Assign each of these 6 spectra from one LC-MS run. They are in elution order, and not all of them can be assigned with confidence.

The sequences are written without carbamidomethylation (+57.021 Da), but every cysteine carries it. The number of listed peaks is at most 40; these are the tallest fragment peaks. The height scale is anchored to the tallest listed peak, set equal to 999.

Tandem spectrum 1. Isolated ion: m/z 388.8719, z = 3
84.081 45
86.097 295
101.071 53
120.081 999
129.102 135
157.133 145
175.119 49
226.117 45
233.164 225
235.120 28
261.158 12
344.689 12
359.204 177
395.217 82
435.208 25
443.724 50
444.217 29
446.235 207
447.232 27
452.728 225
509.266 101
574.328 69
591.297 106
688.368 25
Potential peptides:
* FLDTNKSPSR: 0.99
Intensity explained: 82%
Neutral mass: 1163.594 Da
Order not shown by the fragments: P8-S9
Fragment ions:
84.08 imm K-NH3
86.10 imm L/I
120.08 imm F
175.12 y1
233.16 a2
261.16 b2
344.69 y6++
359.20 y3
395.22 y7++
443.72 b8-NH3++
444.22 y8-NH3++
446.24 y4
452.73 y8++
509.27 y9++
574.33 y5
688.37 y6

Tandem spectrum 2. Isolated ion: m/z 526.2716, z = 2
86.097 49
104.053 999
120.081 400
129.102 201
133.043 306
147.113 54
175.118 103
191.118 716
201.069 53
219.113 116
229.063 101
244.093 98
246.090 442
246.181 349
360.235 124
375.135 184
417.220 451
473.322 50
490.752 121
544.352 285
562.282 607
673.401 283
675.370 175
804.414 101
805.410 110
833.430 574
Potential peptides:
* AFCEAIGKR: 0.75
* AFCEALGKR: 0.25
Neutral mass: 1050.529 Da
Fragment ions for the leading candidate:
86.10 imm L/I
120.08 imm F
133.04 imm C(cam)
175.12 y1
191.12 a2
219.11 b2
360.24 y3
417.22 y7++
473.32 y4
490.75 y8++
544.35 y5
673.40 y6
833.43 y7

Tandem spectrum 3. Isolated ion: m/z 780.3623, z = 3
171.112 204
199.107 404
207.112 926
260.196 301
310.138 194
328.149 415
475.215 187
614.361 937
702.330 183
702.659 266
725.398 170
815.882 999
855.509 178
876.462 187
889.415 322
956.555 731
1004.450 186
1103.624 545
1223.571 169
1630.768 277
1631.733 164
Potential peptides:
* AYPTEFPYFTDMGMDKNIAK: 0.90
Intensity explained: 54%
Neutral mass: 2338.065 Da
Order not shown by the fragments: A1-Y2, T4-E5, P7-F9, T10-M12, G13-K20
Fragment ions:
207.11 a2
310.14 int(PTE-H2O)
328.15 int(PTE)
475.22 int(PTEF)
702.33 y18+++
702.66 y18+++ isotope
815.88 y14++
876.46 y8
889.42 y15++
1004.45 y17++
1223.57 y11
1630.77 y14

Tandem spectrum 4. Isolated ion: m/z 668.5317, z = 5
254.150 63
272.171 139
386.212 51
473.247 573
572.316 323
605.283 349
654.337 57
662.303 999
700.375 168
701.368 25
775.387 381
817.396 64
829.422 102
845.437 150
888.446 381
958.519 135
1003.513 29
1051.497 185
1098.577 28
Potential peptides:
* FVGHAAAYAYLAMQDAIKDSGLSEEQVSNPR: 0.90
Intensity explained: 49%
Neutral mass: 3337.622 Da
Order not shown by the fragments: F1-A7, L11-E24, P30-R31
Fragment ions:
272.17 y2
386.21 y3
473.25 y4
572.32 y5
654.34 b7
700.38 y6
817.40 b8
829.42 y7
888.45 b9
1051.50 b10

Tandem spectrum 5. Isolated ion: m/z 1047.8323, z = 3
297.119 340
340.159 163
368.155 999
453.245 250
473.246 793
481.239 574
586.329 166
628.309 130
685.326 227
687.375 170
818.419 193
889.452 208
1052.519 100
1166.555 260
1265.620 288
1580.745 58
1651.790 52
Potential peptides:
* [Gln->pyro-Glu]-QGAGAIFGLGQSSMAMADTVVNYAMTLPNSR: 0.99
Intensity explained: 100%
Neutral mass: 3140.475 Da
Order not shown by the fragments: Q1-G4, L9-M16, D18-V20, P28-R31
Fragment ions:
297.12 b4
340.16 a5
368.16 b5
453.25 a6
473.25 y4
481.24 b6
586.33 y5
628.31 b7
685.33 b8
687.38 y6
818.42 y7
889.45 y8
1052.52 y9
1166.56 y10
1265.62 y11
1580.75 y14
1651.79 y15

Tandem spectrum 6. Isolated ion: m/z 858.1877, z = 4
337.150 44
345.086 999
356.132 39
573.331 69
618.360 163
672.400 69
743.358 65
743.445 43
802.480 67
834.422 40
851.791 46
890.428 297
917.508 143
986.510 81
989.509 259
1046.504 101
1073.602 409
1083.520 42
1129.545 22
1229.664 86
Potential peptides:
* REETGLGFVGTFESGFTQGTVGVGVDAIGMLGLK: 0.60
Neutral mass: 3428.722 Da
Fragment ions:
618.36 y6
743.36 b7
802.48 y8
890.43 b8
917.51 y9
989.51 b9
1046.50 b10
1073.60 y11
1129.55 b22++
1229.66 y13

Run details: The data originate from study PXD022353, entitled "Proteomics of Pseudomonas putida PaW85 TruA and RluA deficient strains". The sample was taken from Pseudomonas putida KT2440. Experimental condition: strain: PaW85 (KT2440 isogenic); material: whole cells; genotype: truA deletion; medium: M9 glucose + casamino acids; time: mid-log phase. Digestion was done with trypsin. The measurements were made on LTQ Orbitrap XL.